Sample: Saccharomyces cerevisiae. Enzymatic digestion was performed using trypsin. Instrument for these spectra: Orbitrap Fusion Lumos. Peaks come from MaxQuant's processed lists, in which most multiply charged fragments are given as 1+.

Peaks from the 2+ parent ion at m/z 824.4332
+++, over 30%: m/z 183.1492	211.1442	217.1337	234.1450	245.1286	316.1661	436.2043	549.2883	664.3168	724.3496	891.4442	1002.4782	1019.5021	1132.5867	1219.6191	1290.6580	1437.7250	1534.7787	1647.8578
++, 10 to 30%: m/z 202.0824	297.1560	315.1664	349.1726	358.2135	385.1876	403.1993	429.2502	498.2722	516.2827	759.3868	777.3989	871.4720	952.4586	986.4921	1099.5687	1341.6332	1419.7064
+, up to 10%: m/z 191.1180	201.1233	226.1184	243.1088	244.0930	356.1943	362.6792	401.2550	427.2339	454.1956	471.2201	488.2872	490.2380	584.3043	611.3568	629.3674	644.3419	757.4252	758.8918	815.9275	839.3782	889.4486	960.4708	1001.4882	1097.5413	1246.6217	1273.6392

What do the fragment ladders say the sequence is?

Precursor m/z = 824.4332, charge = 2+, neutral mass = 1646.852 Da.

y ladder, read from the C-terminal end, beginning with water plus a proton (19.018):
y2 234.1450: +215.1272 = perhaps K + S (order unknown)
y3 349.1726: +115.0276 = maybe D
y4 436.2043: +87.0317 = S
y5 549.2883: +113.0840 = L/I
y6 664.3168: +115.0285 = D
y7 777.3989: +113.0821 = L/I
y8 891.4442: +114.0453 = N
y9 1019.5021: +128.0579 = Q
y10 1132.5867: +113.0846 = L/I
y11 1219.6191: +87.0324 = S
y12 1290.6580: +71.0389 = A
y13 1437.7250: +147.0670 = F
y14 1534.7787: +97.0537 = P
Whole peptide (MH+) minus the last y ion: 113.08 = L/I

b series read N-terminus first; origin at a proton (1.007):
b2 211.1442: +210.1369 = perhaps L/I + P (order unknown)
b3 358.2135: +147.0693 = F
b4 429.2502: +71.0367 = A
b5 516.2827: +87.0325 = S
b6 629.3674: +113.0847 = L/I
b7 757.4252: +128.0578 = Q
b8 871.4720: +114.0468 = N

These singly charged ions give only part of the sequence: LPFASLQNLDLS[gap 115.0276][gap 215.1272]. L stands for leucine or isoleucine, which have the same mass.

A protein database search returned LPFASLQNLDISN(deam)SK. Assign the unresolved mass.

Gap 115.0276 -> N(deam) (115.027)
Gap 215.1272 -> SK (215.127)
Its calculated mass is 1646.852 Da, and the precursor gives 1646.852.

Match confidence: 99%
Marked peaks: y2 234.1450; y3 349.1726; y4 436.2043; y5 549.2883; y6 664.3168; y7 777.3989; y8 891.4442; y9 1019.5021; y10 1132.5867; y11 1219.6191; y12 1290.6580; y13 1437.7250; y14 1534.7787; b2 211.1442; b3 358.2135; b4 429.2502; b5 516.2827; b6 629.3674; b7 757.4252; b8 871.4720; y7-H2O 759.3868; y9-H2O 1001.4882; y9-NH3 1002.4782; y12-NH3 1273.6392; y13-H2O 1419.7064; y14-H2O 2+ 758.8918; b5-H2O 498.2722; b6-H2O 611.3568; a2 183.1492; a4 401.2550; a5 488.2872; p-NH3 2+ 815.9275; p 1647.8578; internal SL 201.1233; internal PF-CO 217.1337; internal QN 243.1088; internal PF 245.1286; internal PFA 316.1661; internal LQN 356.1943; internal PFAS 403.1993; internal QNLD 471.2201; internal PFASLQ 644.3419